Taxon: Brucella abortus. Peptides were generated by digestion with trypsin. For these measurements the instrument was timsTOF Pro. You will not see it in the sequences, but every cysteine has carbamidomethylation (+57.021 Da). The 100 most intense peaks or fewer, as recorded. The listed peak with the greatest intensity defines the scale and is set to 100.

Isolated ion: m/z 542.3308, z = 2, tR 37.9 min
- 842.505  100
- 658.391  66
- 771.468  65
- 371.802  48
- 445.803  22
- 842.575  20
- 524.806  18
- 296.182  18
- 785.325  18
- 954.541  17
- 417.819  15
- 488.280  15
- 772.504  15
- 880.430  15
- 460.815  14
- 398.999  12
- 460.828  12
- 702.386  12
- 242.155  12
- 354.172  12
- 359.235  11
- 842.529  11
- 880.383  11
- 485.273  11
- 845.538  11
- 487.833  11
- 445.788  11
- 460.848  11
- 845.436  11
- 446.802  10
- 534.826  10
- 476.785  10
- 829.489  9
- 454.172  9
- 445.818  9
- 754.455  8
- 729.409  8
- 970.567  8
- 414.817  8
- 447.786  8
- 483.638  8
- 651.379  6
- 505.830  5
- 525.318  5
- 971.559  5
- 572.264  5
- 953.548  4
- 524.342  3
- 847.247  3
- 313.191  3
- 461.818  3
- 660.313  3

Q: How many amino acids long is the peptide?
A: 10 residues.

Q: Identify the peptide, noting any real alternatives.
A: LQALGLEIAR (secure)

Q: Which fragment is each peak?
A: b2 242.16 | b3 313.19 | y3 359.24 | y9-18^2 476.79 | y4 488.28 | y6 658.39 | y7-17 754.46 | y7 771.47 | y8 842.51 | y9-17 953.55 | y9 970.57

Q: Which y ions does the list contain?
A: y3, y4, y6, y7, y8 and y9.